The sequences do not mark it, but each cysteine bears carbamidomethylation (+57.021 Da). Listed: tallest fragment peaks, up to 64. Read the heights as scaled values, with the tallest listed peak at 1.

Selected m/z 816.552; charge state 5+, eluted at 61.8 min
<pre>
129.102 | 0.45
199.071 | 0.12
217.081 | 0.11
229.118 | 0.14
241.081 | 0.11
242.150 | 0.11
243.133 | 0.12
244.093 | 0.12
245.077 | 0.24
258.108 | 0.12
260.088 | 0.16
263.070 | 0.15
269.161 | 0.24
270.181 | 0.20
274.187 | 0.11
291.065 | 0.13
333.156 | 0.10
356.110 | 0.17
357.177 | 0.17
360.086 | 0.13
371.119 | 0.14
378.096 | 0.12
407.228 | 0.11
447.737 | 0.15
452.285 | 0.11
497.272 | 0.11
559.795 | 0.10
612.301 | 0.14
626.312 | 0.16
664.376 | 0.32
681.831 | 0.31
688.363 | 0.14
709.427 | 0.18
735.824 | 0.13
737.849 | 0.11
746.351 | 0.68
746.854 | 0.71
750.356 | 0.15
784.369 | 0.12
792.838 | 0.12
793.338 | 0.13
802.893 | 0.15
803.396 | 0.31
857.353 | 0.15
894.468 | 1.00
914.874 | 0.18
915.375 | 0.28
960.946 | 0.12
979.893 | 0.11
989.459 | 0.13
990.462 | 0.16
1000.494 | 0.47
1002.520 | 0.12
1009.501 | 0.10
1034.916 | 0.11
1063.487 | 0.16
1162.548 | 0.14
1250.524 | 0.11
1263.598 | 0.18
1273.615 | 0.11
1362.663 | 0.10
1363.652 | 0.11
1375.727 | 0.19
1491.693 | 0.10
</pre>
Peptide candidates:
1. LKDLGHPVEEEDELESGDQEDEDDESEDPGKDLDHI isolated at M+1 (90%)
Modified residues: none
Theoretical neutral mass: 4076.7254 Da
Share of listed intensity explained: 49%
Bonds covered: 13 of 35
From protein: General vesicular transport factor p115 (USO1, O60763)
Residues: 927-962
Protein's organism: Homo sapiens
Measured neutral mass: 4077.724 Da (M+1 peak)
Stretches of unproven order: L1-H6, P7-E10, E11-D12, E15-E20, D23-E27, P29-K31, L33-D34, H35-I36
Assigned peaks: 260.088 = internal-SGD | 269.161 = y2 | 447.737 = y8++ | 452.285 = b4-H2O | 497.272 = y4 | 559.795 = b10++ | 612.301 = y5 | 626.312 = internal-PGKDLD | 664.376 = b6 | 681.831 = b12++ | 746.351 = b13++ | 746.854 = b13++ isotope | 792.838 = y14++ | 793.338 = y14++ isotope | 802.893 = b14++ | 803.396 = b14++ isotope | 857.353 = y15++ | 894.468 = y8 | 914.874 = y16++ | 915.375 = y16++ isotope | 1009.501 = y9 | 1034.916 = y18-NH3++ | 1362.663 = b12 | 1491.693 = b13

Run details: Species of origin: Homo sapiens. Fragmentation by HCD.